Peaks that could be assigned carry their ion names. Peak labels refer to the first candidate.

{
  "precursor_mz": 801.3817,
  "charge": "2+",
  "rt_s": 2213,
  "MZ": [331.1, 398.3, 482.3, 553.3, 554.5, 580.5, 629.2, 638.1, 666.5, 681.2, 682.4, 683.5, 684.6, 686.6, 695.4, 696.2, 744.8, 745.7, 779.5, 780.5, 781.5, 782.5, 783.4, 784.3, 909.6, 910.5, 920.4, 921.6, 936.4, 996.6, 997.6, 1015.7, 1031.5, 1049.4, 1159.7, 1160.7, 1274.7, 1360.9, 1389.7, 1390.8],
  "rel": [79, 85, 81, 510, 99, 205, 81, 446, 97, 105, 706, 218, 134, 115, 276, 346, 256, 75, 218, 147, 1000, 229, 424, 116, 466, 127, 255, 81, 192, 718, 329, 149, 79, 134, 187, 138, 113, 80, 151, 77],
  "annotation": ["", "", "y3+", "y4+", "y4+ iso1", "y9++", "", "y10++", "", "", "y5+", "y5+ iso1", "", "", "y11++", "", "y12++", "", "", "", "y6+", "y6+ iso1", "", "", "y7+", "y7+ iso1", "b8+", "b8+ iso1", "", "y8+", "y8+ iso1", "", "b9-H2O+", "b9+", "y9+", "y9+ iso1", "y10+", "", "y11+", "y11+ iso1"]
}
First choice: LVDDYSKVEAC[Carbamidomethyl]FR
Confidence: 99%
Could also be: nothing close
Elemental formula: C70H108N18O23S | Theoretical neutral mass: 1600.7555 Da | Error: -4.2 ppm | Bond coverage: 10 of 12 | Neutral mass: 1600.749 Da | Residues the ladder does not order: C11-R13

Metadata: The sample: organism: Thraustochytrium sp; strain: ATCC 26185; material: cells; treatment: NaCl 0 g/L. Digestion enzyme: trypsin. Fragmentation was carried out by CID. The fragment scans are low resolution (about ±0.5 m/z).